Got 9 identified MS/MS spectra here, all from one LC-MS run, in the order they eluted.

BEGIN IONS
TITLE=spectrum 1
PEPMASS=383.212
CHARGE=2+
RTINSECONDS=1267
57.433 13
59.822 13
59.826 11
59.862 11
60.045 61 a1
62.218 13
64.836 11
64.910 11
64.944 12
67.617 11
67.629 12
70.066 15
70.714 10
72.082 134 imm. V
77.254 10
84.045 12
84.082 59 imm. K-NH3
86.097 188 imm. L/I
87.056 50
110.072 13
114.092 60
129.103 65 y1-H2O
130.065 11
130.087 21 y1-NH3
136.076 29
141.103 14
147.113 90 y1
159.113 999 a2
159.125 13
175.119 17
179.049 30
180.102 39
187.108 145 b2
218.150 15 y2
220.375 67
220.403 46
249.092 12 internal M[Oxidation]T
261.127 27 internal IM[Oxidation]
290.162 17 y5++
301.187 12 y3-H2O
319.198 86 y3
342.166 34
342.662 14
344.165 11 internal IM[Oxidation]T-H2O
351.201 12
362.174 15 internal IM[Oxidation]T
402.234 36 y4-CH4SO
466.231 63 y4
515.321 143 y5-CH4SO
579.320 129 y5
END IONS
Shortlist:
* SVIM[Oxidation]TAK - 0.90
* SVLM[Oxidation]TAK - 0.10

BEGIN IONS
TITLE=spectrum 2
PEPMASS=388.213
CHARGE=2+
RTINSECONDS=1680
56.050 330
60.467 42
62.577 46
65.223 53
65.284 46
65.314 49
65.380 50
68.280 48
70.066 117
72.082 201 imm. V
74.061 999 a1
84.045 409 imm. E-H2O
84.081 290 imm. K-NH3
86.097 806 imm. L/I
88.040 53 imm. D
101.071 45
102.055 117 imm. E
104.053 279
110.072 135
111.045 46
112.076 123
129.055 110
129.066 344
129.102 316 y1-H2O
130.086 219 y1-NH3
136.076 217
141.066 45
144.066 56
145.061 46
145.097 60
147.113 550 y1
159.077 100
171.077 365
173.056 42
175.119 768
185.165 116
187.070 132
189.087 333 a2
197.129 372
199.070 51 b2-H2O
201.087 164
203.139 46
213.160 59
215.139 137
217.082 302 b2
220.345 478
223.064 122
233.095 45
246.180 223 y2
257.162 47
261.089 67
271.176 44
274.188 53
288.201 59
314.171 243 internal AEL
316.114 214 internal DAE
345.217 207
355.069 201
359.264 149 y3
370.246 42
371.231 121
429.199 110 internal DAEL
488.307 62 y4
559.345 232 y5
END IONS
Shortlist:
* TDAELVK - 0.99

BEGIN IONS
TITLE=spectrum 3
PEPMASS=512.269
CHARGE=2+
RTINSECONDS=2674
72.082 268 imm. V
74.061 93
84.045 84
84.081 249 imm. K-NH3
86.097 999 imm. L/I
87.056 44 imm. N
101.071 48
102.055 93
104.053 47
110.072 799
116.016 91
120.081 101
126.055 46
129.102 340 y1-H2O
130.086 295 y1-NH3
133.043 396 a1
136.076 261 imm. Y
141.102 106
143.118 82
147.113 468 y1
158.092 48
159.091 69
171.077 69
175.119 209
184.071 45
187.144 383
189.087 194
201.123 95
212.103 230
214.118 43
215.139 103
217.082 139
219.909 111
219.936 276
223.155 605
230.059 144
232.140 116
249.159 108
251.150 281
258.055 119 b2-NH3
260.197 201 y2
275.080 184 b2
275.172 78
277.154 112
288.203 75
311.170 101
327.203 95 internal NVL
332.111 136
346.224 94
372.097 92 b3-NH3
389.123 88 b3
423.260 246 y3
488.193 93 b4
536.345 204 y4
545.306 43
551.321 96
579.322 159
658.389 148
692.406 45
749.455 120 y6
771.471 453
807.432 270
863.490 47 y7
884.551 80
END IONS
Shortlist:
* C[Carbamidomethyl]NNVLYIK - 0.99

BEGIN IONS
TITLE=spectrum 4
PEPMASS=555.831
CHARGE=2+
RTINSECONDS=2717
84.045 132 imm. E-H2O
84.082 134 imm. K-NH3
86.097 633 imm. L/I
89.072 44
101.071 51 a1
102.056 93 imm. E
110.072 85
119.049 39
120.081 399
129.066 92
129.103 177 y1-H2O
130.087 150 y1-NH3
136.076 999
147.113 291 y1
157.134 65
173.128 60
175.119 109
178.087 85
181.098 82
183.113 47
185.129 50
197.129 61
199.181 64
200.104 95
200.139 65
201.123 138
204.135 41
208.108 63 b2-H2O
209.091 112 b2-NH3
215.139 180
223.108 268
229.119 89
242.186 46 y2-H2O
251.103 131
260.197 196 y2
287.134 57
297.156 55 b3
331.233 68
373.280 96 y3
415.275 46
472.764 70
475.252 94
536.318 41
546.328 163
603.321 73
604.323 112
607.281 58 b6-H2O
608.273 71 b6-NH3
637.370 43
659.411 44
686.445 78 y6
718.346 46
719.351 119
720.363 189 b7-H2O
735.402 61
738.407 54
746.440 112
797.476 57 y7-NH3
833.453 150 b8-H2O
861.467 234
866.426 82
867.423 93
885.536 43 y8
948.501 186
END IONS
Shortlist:
* QPAQEAIILK - 0.99
Probably mixed in: YSDSISQALK/2 at m/z 556.29, with b2 251.103, y3 331.233, y5 546.328, y6 659.411, y7 746.440, y8 861.467, y9 948.501

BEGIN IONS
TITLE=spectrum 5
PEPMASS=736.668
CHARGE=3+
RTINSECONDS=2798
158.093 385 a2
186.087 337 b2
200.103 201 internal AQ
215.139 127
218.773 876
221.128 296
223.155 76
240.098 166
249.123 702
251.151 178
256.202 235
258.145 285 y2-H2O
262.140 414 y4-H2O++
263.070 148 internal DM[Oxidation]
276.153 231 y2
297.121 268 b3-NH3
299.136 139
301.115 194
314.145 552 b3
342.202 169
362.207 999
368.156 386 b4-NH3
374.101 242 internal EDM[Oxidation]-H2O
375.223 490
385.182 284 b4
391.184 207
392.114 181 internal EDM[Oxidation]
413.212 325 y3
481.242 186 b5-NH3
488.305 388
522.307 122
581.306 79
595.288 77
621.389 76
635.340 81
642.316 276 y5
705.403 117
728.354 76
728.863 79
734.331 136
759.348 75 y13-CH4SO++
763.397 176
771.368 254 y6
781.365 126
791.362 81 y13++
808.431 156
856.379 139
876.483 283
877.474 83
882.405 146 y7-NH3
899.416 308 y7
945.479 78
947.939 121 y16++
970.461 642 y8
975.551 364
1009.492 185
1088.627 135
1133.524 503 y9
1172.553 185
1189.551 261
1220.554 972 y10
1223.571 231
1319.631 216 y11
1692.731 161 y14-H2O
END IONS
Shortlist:
* NAQAIEDM[Oxidation]VSYAQETQHEK - 0.99

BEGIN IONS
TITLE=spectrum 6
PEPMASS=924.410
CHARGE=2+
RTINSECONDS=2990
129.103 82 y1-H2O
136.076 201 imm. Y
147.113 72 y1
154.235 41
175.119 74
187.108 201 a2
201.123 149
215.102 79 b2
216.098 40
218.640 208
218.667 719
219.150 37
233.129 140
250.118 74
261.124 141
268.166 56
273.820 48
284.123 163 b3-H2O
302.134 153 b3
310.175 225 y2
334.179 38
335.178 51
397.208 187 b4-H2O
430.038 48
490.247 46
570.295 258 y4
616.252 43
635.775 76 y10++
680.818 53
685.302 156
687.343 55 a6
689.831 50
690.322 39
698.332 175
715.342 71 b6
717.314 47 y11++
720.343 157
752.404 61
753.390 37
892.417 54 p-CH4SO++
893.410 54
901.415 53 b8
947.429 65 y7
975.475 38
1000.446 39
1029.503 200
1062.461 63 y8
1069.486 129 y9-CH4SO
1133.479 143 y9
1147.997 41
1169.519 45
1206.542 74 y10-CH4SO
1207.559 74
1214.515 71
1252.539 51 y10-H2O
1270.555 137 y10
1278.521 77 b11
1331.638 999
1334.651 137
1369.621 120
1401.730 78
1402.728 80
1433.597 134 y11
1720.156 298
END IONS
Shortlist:
* DVSIYHADTM[Oxidation]EPYYK - 0.99

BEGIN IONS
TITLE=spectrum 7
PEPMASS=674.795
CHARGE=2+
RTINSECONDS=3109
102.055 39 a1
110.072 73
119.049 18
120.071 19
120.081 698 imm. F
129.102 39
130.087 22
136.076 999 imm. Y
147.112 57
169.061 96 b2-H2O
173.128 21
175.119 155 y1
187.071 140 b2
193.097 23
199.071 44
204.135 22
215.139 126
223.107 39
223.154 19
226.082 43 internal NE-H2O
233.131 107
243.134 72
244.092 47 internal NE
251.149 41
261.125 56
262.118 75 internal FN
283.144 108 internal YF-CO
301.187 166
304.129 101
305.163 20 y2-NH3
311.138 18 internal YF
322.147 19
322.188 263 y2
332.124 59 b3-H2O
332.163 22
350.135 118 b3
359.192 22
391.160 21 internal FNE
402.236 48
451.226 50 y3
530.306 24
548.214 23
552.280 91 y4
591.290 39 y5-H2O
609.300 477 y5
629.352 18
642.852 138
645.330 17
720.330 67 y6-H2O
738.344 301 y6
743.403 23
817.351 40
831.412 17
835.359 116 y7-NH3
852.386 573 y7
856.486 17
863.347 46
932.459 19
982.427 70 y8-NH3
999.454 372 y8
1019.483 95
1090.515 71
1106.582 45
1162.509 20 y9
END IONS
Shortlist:
* EGYFNEGTEFR - 0.99

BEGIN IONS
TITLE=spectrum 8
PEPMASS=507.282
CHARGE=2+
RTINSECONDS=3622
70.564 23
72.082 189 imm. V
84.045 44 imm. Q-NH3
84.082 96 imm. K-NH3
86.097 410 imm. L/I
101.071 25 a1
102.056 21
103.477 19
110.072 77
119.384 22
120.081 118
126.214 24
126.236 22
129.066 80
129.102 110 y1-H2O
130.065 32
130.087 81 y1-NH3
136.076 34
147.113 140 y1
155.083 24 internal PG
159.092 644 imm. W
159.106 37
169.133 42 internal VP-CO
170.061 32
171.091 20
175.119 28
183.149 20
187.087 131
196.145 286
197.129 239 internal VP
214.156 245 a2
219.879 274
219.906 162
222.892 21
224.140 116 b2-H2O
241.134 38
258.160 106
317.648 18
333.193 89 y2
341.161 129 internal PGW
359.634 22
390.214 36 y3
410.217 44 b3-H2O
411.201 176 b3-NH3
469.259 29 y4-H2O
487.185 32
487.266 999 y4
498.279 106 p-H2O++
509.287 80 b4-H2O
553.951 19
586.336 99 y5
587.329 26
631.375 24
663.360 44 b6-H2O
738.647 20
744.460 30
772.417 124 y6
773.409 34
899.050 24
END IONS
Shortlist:
* QIWVPGWK - 0.99

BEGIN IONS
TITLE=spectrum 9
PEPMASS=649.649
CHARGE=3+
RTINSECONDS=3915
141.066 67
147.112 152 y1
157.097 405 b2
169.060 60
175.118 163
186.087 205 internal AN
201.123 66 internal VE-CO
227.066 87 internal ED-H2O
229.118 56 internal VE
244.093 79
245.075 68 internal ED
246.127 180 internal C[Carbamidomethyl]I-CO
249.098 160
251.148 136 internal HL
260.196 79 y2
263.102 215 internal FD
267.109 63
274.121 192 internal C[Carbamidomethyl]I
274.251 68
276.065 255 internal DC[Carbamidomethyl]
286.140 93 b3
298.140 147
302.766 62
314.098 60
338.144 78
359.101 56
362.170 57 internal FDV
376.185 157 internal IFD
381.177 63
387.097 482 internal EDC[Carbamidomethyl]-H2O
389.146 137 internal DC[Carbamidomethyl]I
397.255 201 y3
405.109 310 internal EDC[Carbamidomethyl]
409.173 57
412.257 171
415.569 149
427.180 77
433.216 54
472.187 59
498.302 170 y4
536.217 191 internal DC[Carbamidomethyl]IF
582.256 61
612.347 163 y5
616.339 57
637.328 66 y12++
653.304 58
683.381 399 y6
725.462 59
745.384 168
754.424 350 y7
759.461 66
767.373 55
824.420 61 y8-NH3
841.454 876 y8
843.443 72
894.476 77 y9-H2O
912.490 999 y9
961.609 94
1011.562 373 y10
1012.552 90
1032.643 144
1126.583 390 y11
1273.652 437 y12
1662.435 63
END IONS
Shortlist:
* GVEDC[Carbamidomethyl]IFDVASAANTHLK - 0.99

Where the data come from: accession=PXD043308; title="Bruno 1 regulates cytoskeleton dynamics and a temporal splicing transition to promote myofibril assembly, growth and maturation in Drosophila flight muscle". The biological material was derived from Drosophila melanogaster. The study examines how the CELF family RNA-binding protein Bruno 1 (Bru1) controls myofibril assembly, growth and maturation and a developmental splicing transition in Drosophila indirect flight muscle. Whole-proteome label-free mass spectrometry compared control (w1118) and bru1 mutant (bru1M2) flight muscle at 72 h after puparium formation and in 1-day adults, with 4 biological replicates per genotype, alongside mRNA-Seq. Sample details: material: flight muscle. Proteolytic enzyme: trypsin. Setup: Q Exactive HF, HCD.